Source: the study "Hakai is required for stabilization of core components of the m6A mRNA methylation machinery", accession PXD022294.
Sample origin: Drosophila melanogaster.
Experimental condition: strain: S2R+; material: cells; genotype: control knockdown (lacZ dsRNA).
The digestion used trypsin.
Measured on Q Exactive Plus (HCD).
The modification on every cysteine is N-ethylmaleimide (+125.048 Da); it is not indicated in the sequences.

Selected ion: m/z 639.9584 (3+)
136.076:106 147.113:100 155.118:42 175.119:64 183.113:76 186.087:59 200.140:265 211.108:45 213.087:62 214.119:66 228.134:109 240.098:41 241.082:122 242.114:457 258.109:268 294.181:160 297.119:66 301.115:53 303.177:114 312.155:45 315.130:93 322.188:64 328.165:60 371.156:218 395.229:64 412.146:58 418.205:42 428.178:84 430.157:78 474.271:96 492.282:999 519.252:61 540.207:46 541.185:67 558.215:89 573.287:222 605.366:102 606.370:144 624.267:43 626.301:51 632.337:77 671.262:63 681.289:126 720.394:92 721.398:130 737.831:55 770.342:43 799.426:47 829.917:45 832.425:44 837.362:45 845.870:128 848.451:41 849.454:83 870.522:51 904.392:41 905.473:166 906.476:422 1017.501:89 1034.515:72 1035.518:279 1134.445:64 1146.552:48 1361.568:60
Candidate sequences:
1. NLDTINLDDYDHAQDR (prob. 99%)
Elemental formula: C79H120N24O32
Calculated mass: 1916.8500 Da
Error: +1.7 ppm
Matched intensity: 17%
Cleavages seen: 9 of 15
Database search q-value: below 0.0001
Residues the ladder does not order: N1-L2, D3-T4, Y10-D11, H12-A13, Q14-D15
Matched peaks:
- 136.076: Imm-Y
- 175.119: y1
- 200.140: a2
- 211.108: b2-NH3
- 228.134: b2
- 418.205: y3
- 624.267: y10²⁺
- 626.301: y5
- 681.289: y11²⁺
- 737.831: y12²⁺
- 837.362: y14-NH3²⁺
- 845.870: y14²⁺
- 904.392: y7
- 1134.445: y9
- 1361.568: y11